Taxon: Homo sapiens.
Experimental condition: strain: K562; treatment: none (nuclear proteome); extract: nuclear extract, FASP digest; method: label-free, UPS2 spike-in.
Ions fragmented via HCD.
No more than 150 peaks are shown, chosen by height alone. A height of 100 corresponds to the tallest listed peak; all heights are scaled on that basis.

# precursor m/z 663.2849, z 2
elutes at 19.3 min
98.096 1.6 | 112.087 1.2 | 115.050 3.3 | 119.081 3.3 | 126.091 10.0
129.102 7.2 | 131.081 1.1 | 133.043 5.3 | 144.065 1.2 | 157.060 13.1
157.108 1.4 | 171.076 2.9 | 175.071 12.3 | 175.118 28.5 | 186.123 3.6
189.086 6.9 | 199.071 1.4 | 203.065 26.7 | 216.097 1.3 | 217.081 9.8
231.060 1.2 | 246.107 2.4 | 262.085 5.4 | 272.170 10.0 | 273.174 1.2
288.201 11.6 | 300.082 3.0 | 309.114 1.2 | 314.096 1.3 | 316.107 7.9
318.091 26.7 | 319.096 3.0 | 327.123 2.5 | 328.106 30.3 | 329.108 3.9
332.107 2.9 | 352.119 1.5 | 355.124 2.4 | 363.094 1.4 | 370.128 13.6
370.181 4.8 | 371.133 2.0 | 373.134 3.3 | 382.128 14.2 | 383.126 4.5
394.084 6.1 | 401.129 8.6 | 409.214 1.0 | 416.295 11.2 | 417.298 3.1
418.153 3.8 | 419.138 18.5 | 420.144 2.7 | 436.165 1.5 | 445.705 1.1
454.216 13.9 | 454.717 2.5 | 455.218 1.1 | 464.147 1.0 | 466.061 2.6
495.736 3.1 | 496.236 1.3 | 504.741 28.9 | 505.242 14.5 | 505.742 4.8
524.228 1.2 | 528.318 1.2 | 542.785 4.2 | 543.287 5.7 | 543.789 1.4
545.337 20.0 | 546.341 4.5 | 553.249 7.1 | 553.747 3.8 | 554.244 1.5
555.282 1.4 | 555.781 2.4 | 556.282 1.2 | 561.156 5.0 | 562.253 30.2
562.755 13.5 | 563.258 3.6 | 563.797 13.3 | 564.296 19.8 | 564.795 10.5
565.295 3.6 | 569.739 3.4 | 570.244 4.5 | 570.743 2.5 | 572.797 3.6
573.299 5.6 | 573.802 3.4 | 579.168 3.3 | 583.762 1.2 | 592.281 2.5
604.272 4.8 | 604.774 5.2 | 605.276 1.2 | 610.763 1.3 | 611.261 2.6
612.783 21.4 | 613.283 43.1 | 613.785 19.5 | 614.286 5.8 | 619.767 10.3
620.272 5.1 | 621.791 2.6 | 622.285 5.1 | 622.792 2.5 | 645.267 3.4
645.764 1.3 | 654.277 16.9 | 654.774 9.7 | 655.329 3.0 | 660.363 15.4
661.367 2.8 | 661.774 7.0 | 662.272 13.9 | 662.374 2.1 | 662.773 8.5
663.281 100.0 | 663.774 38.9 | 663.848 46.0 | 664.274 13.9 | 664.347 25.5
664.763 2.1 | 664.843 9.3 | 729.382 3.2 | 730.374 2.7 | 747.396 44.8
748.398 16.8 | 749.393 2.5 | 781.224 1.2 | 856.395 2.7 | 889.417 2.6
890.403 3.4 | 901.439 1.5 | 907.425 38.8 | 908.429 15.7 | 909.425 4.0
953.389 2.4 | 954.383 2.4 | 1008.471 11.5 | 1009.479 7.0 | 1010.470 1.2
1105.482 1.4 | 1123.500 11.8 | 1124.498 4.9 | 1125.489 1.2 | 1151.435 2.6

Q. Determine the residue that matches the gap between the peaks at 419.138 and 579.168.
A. The spacing comes out at 160.030. That corresponds to cysteine (C) with carbamidomethylation, residue mass 160.031.

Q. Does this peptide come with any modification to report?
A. Affirmative: carbamidomethylation on C5.

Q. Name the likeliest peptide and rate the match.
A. SDDTC(+57.02)SDEKIR
Conf.: almost certain, 99%

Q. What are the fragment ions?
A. 663.281 prec(2+) | 747.396 y6 | 907.425 y7 | 562.253 y9(2+) | 504.741 y8(2+) | 175.118 y1 | 318.091 b3 | 203.065 b2 | 545.337 y4 | 419.138 b4 | 654.277 prec-H2O(2+) | 748.398 y6 13C | 908.429 y7 13C | 660.363 y5 | 505.242 y8(2+) 13C | 454.216 y7(2+) | 562.755 y9(2+) 13C | 175.071 a2 | 1123.500 y9 | 288.201 y2 | 1008.471 y8 | 416.295 y3 | 619.767 y10(2+) | 217.081 int DT | 654.774 prec-H2O(2+) 13C | 401.129 b4-H2O | 553.249 y9-H2O(2+) | 1009.479 y8 13C | 189.086 int DT-CO | 262.085 int TC(+57.02) | 133.043 imm. C(cam) | 620.272 y10(2+) 13C | 561.156 b5-H2O | 1124.498 y9 13C | 505.742 y8(2+) 13C2 | 546.341 y4 13C | 909.425 y7 13C2 | 553.747 y9-H2O(2+) 13C | 563.258 y9(2+) 13C2 | 890.403 y7-NH3 | 579.168 b5 | 729.382 y6-H2O | 495.736 y8-H2O(2+) | 417.298 y3 13C | 300.082 b3-H2O | 319.096 b3 13C | 332.107 int DDT | 661.367 y5 13C | 730.374 y6-NH3 | 420.144 b4 13C | 889.417 y7-H2O | 1151.435 b10 | 454.717 y7(2+) 13C | 662.374 y5 13C2 | 554.244 y9-H2O(2+) 13C2 | 1105.482 y9-H2O | 157.108 y1-H2O | 363.094 int C(+57.02)SD | 199.071 int DT-H2O | 610.763 y10-H2O(2+) | 496.236 y8-H2O(2+) 13C | 314.096 int DDT-H2O | 231.060 int DD | 781.224 b7 | 112.087 imm. R-NH3 | 455.218 y7(2+) 13C2 | 445.705 y7-NH3(2+)

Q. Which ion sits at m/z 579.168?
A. m/z 579.168 is labelled b5, which refers to the first 5 residues (SDDTC), charge 1+.

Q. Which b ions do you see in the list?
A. b2, b3, b4, b5, b7 and b10.